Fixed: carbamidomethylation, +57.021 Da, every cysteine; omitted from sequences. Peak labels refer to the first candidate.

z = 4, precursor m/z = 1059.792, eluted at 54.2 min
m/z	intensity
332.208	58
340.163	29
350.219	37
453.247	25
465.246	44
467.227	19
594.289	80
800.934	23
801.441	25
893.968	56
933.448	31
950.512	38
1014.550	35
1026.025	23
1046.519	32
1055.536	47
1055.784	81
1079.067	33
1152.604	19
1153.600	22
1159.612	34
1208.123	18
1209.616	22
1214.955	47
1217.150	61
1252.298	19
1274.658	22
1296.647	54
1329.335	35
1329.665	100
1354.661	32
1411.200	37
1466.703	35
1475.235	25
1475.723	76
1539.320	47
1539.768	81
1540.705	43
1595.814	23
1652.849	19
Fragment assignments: 800.93 is y13^2 | 893.97 is y15^2 | 950.51 is y16^2 | 1014.55 is y17^2 | 1079.07 is y18^2 | 1152.60 is y19^2 | 1411.20 is y23^2 | 1475.24 is y24^2 | 1595.81 is y26^2 | 1214.96 is y30^3 | 1329.34 is y33^3 | 350.22 is b3 | 465.25 is b4 | 594.29 is b5 | 933.45 is b8 | 467.23 is b8^2 | 1046.52 is b9 | 1159.61 is b10 | 1354.66 is b34^3 | 1208.12 is y20-NH3^2 | 1466.70 is y24-NH3^2 | 332.21 is b3-H2O | 1055.54 is p-NH3^4 | 340.16 is PQN internal | 453.25 is PQNL internal | 801.44 is y13^2+i | 1055.78 is p-NH3^4+i | 1329.67 is y33^3+i
Best hit: HLVDEPQNLIKQNCDQFEKLGEYGFQNALIVRYTR, probability 90%
PTMs: only the fixed ones
Theoretical neutral mass: 4235.1222 Da
Matched intensity: 69%
Protein: Albumin (ALB, P02769)
Residues: 402-436
Organism: Bos taurus
Observed mass: 4235.139 Da

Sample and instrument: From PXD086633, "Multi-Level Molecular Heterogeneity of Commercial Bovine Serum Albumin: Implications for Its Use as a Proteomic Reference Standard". Sample species: Bos taurus. The sample: material: commercial serum albumin preparation; commercial source: Sigma-Aldrich; extract: reduced, carbamidomethylated, trypsin digest. Protease: trypsin. Fragmentation: HCD; instrument: Q Exactive.